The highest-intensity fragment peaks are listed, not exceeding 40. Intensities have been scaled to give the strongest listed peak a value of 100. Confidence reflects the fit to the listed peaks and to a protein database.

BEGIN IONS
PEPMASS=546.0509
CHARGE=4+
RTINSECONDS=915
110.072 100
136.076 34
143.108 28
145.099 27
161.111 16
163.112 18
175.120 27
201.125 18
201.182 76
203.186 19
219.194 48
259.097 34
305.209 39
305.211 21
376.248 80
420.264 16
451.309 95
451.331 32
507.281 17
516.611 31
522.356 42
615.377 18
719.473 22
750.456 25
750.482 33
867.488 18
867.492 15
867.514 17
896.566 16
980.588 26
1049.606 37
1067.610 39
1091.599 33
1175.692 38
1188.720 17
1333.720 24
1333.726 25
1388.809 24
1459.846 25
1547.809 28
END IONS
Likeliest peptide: (+304.21)-AMTNAAEHRPVILINAR
Match confidence: high, 90%
Other contenders: nothing close
Chemical formula: C87[13C]7H161N30[15N]O26S | Calculated mass: 2180.2155 Da | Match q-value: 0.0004
Ions assigned:
imm(H) 110.072
y(1) 175.120
intact tag 305.211
b(1) 376.248
b(2) 507.281
y(10) 1188.720
y(12) 1388.809
y(13) 1459.846

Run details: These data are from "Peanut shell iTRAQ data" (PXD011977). The sample was sourced from Arachis hypogaea. Sample conditions: run type: fraction series; material: shell; extract: high-pH reversed-phase peptide fraction; itraq channels: mixed treatment conditions. The peptides come from proteins digested with trypsin. Measurements were performed with TripleTOF 5600 as the instrument.